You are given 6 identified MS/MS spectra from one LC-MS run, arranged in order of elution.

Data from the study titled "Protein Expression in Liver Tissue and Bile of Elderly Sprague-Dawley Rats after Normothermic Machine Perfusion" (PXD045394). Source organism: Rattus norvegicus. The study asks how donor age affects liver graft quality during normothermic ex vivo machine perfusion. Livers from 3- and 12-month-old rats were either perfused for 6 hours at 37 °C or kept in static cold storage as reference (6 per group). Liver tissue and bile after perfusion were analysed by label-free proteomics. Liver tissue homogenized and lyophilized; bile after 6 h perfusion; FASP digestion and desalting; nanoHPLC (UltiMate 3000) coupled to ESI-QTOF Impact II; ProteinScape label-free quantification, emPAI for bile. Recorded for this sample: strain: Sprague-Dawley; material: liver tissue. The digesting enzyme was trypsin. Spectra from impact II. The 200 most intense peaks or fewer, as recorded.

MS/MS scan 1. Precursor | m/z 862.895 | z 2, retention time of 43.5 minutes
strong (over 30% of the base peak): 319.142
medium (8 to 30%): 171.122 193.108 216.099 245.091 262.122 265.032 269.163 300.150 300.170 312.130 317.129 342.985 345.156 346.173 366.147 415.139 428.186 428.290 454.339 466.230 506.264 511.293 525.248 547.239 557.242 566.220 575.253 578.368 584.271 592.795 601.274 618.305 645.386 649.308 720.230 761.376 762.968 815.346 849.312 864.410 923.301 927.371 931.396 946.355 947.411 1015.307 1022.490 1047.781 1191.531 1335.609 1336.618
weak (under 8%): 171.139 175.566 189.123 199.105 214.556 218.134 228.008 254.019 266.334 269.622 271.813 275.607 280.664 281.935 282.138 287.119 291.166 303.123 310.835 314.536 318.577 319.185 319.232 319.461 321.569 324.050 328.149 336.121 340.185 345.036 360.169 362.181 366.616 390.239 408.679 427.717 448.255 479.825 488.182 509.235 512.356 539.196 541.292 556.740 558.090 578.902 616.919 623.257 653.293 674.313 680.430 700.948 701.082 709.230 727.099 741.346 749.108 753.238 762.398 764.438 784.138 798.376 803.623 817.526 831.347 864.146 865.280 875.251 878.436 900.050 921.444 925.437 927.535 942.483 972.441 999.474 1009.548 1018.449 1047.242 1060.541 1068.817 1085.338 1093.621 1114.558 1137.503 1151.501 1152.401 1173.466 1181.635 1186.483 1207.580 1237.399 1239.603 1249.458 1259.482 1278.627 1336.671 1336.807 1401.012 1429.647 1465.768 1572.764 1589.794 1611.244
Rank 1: FNGAPTDNFQQDVGSK, strong, 90%
Assignments:
245.091 → b2-17
262.122 → b2
291.166 → y3
319.142 → b3
390.239 → y4
761.376 → y7
1022.490 → y9
1137.503 → y10
1335.609 → y12
1336.618 → y12 isotope

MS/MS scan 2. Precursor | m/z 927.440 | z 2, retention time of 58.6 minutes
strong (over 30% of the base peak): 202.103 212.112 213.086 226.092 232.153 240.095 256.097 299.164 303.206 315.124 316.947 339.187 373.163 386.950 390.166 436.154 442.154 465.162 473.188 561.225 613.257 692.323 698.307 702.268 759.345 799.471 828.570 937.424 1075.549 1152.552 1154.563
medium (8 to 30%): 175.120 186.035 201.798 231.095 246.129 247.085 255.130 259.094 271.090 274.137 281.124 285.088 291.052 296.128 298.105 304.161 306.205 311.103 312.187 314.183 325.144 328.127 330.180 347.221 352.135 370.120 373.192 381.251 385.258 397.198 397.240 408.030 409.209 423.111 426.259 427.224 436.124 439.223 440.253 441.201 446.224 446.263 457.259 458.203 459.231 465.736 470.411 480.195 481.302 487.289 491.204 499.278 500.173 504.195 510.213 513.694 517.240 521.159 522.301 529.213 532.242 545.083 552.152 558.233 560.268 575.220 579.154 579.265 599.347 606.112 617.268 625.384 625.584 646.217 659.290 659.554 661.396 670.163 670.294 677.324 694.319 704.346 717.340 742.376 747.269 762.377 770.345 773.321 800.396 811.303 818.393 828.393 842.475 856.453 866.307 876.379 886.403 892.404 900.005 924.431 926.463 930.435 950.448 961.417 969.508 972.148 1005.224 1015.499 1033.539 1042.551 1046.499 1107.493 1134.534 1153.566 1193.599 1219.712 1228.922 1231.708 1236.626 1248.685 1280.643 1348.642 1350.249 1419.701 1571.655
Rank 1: DVEETKPELSLLGDGDH, strong, 90%
Assignments:
328.127 → y3
473.188 → b4
500.173 → y5
613.257 → y6
1134.534 → y11-18
1152.552 → y11
1280.643 → y12

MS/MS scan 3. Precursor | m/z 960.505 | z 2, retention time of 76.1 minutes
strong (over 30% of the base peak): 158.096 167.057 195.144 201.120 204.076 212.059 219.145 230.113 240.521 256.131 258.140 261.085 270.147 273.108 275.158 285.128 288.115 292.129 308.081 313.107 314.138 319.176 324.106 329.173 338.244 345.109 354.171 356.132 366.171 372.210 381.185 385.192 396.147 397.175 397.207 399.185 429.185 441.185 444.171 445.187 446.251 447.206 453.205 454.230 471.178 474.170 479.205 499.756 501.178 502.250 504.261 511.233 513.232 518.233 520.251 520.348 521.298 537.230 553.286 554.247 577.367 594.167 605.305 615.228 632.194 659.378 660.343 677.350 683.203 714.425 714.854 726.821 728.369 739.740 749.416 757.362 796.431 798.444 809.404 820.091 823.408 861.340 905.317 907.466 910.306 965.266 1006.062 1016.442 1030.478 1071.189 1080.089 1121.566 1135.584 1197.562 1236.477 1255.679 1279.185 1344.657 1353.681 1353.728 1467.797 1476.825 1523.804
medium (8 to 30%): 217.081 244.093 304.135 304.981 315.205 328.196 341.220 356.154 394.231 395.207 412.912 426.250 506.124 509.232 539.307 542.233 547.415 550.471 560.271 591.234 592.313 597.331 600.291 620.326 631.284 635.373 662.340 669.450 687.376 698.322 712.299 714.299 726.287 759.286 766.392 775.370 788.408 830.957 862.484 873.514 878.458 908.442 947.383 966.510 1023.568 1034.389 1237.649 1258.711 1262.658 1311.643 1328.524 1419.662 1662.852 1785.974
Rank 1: IGPEGLVTEVEHGGILGSR, strong, 90%
Assignments:
319.176 → y3
397.207 → b4
454.230 → b5
504.261 → y10-17^2+
659.378 → y7
677.350 → y13^2+
749.416 → b8-18
796.431 → y8
878.458 → b9-18
907.466 → y9-18
908.442 → y9-17
1135.584 → y11-18
1353.728 → y13
1523.804 → y15

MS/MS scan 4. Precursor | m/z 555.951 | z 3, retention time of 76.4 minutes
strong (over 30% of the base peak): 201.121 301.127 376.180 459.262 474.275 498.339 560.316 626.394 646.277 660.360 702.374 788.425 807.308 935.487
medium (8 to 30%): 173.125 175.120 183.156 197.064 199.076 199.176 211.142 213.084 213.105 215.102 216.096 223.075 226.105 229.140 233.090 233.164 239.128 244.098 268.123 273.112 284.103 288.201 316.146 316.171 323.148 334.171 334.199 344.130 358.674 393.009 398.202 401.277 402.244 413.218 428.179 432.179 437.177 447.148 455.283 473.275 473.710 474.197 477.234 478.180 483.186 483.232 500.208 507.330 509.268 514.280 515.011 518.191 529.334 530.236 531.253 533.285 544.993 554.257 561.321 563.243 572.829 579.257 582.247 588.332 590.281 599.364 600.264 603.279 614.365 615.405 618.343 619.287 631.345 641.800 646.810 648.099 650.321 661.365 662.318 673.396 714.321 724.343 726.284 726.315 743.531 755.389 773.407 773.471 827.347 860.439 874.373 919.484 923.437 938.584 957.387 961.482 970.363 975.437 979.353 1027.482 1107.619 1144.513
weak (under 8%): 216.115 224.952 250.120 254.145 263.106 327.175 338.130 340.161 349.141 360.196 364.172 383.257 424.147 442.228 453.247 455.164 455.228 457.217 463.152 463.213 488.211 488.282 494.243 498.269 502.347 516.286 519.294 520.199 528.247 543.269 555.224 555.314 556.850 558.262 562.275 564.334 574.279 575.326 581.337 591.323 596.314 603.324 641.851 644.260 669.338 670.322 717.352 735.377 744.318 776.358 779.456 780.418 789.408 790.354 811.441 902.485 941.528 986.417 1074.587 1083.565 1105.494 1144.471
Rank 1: DTQSSVLFDITGQVR, very strong, 99%
Assignments:
175.120 → y1
402.244 → y3
432.179 → b4
459.262 → y4
516.286 → y9-17^2+
560.316 → y5
561.321 → y5 isotope
600.264 → b6-18
673.396 → y6
714.321 → b7-17
788.425 → y7
935.487 → y8
975.437 → b9-18

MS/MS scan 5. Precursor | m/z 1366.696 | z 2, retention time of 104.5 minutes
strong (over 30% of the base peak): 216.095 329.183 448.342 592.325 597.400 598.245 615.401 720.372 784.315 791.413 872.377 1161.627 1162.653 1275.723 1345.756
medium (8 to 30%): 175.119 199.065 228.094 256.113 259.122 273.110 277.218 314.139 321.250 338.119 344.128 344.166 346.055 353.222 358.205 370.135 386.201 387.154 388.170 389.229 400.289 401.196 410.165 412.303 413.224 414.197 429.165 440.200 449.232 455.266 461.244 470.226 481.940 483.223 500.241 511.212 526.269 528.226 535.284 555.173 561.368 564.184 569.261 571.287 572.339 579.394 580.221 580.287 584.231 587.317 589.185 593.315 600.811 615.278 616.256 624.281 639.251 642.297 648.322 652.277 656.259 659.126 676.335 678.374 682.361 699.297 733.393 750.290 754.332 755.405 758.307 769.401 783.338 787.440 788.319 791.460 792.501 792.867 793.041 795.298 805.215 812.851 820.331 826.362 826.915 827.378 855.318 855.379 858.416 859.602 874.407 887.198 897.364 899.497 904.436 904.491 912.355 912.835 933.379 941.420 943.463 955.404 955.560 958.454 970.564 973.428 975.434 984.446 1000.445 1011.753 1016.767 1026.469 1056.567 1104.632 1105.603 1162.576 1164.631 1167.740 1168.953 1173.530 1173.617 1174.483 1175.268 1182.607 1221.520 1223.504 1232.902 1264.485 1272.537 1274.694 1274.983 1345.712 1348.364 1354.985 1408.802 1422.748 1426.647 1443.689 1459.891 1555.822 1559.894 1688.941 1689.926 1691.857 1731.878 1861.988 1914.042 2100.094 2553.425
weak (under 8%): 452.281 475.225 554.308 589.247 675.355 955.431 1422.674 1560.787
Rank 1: NGTNLDWATAETLALGSLLAQGFNVR, very strong, 99%
Assignments:
175.119 → y1
329.183 → int. TNL
370.135 → b4-17
386.201 → int. GTNL
387.154 → b4
483.223 → b5-17
500.241 → b5
592.325 → y5
598.245 → b6-17
615.278 → b6
720.372 → y6
783.338 → b7-18
784.315 → b7-17
791.413 → y7
855.379 → b8-17
872.377 → b8
904.491 → y8
955.431 → b9-18
973.428 → b9
1026.469 → b10-18
1104.632 → y10
1161.627 → y11
1164.631 → y22-18^2+
1173.530 → b11
1173.617 → y22^2+
1274.694 → y12
1345.756 → y13
1559.894 → y15
1688.941 → y16
1914.042 → y19-18
2100.094 → y20-18

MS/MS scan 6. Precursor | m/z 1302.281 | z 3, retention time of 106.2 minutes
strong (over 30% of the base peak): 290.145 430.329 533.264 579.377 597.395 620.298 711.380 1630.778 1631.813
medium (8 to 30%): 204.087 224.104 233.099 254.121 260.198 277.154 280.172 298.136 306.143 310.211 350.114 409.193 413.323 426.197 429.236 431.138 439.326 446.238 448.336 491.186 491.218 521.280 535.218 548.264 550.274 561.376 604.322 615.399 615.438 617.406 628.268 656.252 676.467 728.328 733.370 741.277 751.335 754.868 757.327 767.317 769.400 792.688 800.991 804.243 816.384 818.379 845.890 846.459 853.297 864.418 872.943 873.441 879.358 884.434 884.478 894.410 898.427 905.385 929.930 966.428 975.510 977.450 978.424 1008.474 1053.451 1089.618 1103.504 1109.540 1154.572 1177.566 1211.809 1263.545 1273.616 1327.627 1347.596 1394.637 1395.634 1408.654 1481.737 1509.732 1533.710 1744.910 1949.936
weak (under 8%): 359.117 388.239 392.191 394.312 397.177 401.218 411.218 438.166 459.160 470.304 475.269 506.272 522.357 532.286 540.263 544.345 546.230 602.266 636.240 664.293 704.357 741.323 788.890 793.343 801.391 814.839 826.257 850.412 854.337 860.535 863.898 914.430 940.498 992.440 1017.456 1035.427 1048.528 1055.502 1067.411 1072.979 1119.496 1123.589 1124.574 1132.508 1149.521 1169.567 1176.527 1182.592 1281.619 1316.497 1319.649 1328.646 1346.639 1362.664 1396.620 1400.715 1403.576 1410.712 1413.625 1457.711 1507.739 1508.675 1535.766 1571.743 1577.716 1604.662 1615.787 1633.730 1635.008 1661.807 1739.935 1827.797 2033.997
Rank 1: YLGDVDATMSILDISMMTGFIPDTNDLELLSSGVDR, strong, 90%
Assignments:
277.154 → b2
290.145 → y2
306.143 → int. TGF
446.238 → y4
533.264 → y5
548.264 → b5
620.298 → y6
733.370 → y7
846.459 → y8
966.428 → b9
975.510 → y9
1035.427 → b10-18
1053.451 → b10
1394.637 → b13
1395.634 → b13 isotope
1400.715 → y13-18
1507.739 → b14
1533.710 → y14
1577.716 → y29-17^2+
1630.778 → y15